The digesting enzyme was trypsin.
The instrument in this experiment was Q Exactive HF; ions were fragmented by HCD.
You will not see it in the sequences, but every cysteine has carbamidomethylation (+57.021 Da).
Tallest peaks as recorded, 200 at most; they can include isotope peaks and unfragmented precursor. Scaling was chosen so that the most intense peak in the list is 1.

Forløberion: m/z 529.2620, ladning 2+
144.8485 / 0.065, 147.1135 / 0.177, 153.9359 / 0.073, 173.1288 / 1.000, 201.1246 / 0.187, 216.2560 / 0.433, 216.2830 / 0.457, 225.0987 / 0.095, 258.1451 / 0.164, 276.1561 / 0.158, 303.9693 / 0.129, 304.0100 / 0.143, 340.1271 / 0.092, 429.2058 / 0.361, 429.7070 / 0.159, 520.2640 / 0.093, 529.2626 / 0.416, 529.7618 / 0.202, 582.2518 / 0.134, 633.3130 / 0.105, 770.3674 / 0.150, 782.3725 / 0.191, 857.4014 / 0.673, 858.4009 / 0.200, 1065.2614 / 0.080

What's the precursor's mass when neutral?
(m/z − 1.00728) × 2 = 1056.509 Da.

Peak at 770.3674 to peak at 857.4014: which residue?
Between the peaks lies a gap of 87.0340, matching serine (S), for which the residue mass is 87.0320.

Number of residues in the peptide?
Number of residues: 9.

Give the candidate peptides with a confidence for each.
* SISHDIEEK | 0.99

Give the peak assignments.
147.1135	y1+
173.1288	a2+
201.1246	b2+
225.0987	internal SH
258.1451	y2-H2O+
276.1561	y2+
340.1271	internal SHD
429.2058	y7++
429.7070	y7++ isotope
520.2640	precursor-H2O++
529.2626	precursor++
529.7618	precursor++ isotope
633.3130	y5+
770.3674	y6+
782.3725	b7+
857.4014	y7+
858.4009	y7+ isotope

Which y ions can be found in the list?
y1, y2, y5, y6 and y7.

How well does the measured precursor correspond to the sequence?
Against the calculated m/z of 529.2617, the error is +0.7 ppm.

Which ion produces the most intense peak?
Peak at m/z 173.1288, assigned a2+: the first 2 residues (SI), charge 1+, minus CO.

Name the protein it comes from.
Septin 9b (septin9b, A0A2R8Q8Y9), residues 311 to 319.